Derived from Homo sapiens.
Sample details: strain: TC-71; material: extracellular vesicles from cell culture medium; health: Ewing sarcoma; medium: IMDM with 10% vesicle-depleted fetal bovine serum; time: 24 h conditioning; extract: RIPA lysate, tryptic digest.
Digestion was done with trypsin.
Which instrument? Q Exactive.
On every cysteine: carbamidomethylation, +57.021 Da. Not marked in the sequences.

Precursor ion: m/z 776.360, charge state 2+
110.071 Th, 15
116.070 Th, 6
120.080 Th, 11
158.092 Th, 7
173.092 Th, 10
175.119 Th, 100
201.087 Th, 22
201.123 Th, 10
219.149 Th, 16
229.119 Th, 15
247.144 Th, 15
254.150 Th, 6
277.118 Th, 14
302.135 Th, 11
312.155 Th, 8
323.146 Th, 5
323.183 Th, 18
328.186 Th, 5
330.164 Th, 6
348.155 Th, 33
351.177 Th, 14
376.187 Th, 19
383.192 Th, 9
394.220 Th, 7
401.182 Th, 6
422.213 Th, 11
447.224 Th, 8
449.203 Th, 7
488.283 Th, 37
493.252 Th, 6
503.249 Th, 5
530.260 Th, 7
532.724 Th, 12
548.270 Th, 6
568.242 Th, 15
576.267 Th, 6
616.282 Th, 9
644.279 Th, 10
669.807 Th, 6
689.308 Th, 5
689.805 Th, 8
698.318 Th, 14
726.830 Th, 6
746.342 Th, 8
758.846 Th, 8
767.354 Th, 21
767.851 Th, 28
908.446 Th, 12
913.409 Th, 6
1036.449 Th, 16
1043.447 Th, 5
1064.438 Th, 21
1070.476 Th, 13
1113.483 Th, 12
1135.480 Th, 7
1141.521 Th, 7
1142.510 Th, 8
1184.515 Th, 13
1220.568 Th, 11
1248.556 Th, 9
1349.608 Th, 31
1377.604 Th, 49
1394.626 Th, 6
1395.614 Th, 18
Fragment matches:
110.071 imm H
158.092 y1-NH3
173.092 int. AE-CO
175.119 y1
201.087 int. AE
323.146 int. GGHA
323.183 a4
351.177 b4
394.220 a5
422.213 b5
488.283 y4
493.252 b6
532.724 b11^2+
568.242 b12^2+
616.282 a7
644.279 b7
669.807 y12^2+
689.308 b14^2+
689.805 y13-NH3^2+
698.318 y13^2+
726.830 y14^2+
767.354 precursor-H2O^2+
767.851 precursor-NH3^2+
908.446 y8
1036.449 a11
1064.438 b11
1113.483 y10-NH3
1135.480 b12
1184.515 y11-NH3
1220.568 a13
1248.556 b13
1349.608 a14
1377.604 b14
1395.614 y13
Peptide: VGGHAAEYGAEALER and a sodium ion in place of a proton (+21.982 Da), position not fixed by the fragments [0.90]
From protein: Hemoglobin subunit alpha (HBA, P01966)
Location: 18-32